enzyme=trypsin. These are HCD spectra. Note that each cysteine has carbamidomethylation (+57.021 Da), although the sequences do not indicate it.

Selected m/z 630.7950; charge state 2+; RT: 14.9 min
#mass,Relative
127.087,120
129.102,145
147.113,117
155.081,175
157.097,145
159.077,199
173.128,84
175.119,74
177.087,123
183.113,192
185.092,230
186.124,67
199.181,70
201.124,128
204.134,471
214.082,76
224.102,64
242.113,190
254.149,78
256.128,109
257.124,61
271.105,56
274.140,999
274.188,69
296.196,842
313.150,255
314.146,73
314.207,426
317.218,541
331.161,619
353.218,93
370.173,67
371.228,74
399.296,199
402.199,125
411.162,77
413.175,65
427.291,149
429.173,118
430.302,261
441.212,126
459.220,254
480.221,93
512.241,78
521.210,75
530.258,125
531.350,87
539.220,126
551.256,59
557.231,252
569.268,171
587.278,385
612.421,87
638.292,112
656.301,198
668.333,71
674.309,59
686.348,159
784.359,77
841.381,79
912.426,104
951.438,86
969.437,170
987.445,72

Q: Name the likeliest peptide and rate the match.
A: GSSGGTGAVGAGAGPSA
Confidence in the match: 99%

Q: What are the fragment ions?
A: y2 at 177.087, y3 at 274.140, y4 at 331.161, y5 at 402.199, y6 at 459.220, y7 at 530.258, y8 at 587.278, y9 at 686.348, b9 at 674.309, b14 at 987.445, y2-H2O at 159.077, y3-H2O at 256.128, y4-H2O at 313.150, y6-H2O at 441.212, y7-H2O at 512.241, y8-H2O at 569.268, y9-H2O at 668.333, b3-H2O at 214.082, b4-H2O at 271.105, b6-H2O at 429.173, b8-H2O at 557.231, b9-H2O at 656.301, b11-H2O at 784.359, b12-H2O at 841.381, b14-H2O at 969.437, GP-CO internal at 127.087, VG-CO internal at 129.102, GP internal at 155.081, VG internal at 157.097, PS internal at 185.092, GPS-H2O internal at 224.102, GPS internal at 242.113, GAGA internal at 257.124

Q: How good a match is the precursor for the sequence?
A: The calculated m/z equals 630.7944; accordingly, the error equals +1.0 ppm.

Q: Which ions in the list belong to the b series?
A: b9 and b14.